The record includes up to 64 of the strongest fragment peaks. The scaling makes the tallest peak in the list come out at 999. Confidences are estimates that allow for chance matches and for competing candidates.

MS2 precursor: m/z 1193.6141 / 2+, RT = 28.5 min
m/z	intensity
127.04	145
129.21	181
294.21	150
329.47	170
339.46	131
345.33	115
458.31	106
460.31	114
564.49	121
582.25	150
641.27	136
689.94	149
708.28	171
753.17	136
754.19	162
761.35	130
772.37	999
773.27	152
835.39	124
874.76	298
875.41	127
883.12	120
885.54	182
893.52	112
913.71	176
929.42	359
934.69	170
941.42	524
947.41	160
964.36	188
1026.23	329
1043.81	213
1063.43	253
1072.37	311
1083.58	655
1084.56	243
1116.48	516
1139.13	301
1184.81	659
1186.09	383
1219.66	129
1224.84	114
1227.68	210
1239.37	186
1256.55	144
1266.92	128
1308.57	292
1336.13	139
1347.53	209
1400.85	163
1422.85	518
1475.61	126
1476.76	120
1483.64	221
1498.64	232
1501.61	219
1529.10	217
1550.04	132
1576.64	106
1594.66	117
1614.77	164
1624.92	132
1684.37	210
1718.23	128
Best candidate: STFGNEEQAPLKQALPSKDTPK
Confidence: highly likely, 90%
Modified residues: none; Formula: C104H168N28O36; Calculated mass: 2385.2176 Da; Explained intensity: 32%; Precursor neutral mass: 2385.214 Da; Stretches of unproven order: S1-F3, G4-A9, P10-K12, Q13-A14, P16-K18, D19-T20, P21-K22
Peak identities:
127.04	145	none
129.21	181	none
294.21	150	none
329.47	170	none
339.46	131	none
345.33	115	none
458.31	106	none
460.31	114	y(4)
564.49	121	none
582.25	150	none
641.27	136	none
689.94	149	none
708.28	171	none
753.17	136	none
754.19	162	none
761.35	130	none
772.37	999	y(7)
773.27	152	y(7) isotope
835.39	124	none
874.76	298	none
875.41	127	b(8)-H2O
883.12	120	none
885.54	182	y(8)
893.52	112	none
913.71	176	none
929.42	359	none
934.69	170	none
941.42	524	none
947.41	160	b(9)-NH3
964.36	188	b(9)
1026.23	329	y(19) 2+
1043.81	213	none
1063.43	253	none
1072.37	311	b(20) 2+
1083.58	655	none
1084.56	243	y(10)
1116.48	516	none
1139.13	301	none
1184.81	659	prec-H2O 2+
1186.09	383	none
1219.66	129	none
1224.84	114	none
1227.68	210	none
1239.37	186	none
1256.55	144	none
1266.92	128	none
1308.57	292	none
1336.13	139	none
1347.53	209	none
1400.85	163	none
1422.85	518	y(13)
1475.61	126	none
1476.76	120	none
1483.64	221	b(14)-H2O
1498.64	232	none
1501.61	219	b(14)
1529.10	217	none
1550.04	132	none
1576.64	106	none
1594.66	117	none
1614.77	164	b(15)
1624.92	132	none
1684.37	210	none
1718.23	128	none

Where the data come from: The specimen is from Mus musculus. Sample conditions: strain: Swiss; material: brain synaptic membrane fraction; time: postnatal day 15; extract: co-immunoprecipitation, on-bead tryptic digest. Peptides were generated by digestion with trypsin. Instrument and fragmentation method: Orbitrap Fusion, HCD. Fragment tolerance: 0.5 m/z.